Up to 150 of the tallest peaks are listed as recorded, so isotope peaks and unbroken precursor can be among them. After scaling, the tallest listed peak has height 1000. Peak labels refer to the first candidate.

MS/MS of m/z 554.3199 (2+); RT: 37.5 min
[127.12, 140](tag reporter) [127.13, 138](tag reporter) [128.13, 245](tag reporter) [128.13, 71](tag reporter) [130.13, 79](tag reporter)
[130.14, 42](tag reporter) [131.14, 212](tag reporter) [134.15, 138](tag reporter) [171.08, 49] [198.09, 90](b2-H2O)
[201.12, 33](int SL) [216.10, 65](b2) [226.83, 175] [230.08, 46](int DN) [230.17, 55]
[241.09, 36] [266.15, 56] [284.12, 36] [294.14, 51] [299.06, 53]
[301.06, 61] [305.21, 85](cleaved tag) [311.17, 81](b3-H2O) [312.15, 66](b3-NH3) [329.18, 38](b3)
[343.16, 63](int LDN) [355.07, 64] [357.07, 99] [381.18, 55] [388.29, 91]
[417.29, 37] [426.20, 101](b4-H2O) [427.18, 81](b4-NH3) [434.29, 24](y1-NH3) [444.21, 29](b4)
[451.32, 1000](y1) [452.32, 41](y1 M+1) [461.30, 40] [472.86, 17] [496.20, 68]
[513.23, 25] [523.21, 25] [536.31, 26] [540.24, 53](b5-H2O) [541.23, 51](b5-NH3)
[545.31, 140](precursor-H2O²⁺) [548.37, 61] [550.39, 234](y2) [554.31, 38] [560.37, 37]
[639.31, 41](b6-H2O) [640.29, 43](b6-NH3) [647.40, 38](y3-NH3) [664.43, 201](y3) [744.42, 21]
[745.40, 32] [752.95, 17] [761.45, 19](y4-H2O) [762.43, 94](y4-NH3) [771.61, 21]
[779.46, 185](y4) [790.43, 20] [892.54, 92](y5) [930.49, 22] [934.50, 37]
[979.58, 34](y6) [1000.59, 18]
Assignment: QSLDNVK[+304.2071]
How sure: 99%
Molecular formula: C41[13C]7H83N11[15N]2O16; Theoretical neutral mass: 1106.6256 Da; Explained intensity: 74%; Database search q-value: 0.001; Neutral mass: 1106.625 Da; Residues the ladder does not order: none

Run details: Proteolysis was carried out with trypsin. Mass spectrometer: Orbitrap Fusion Lumos.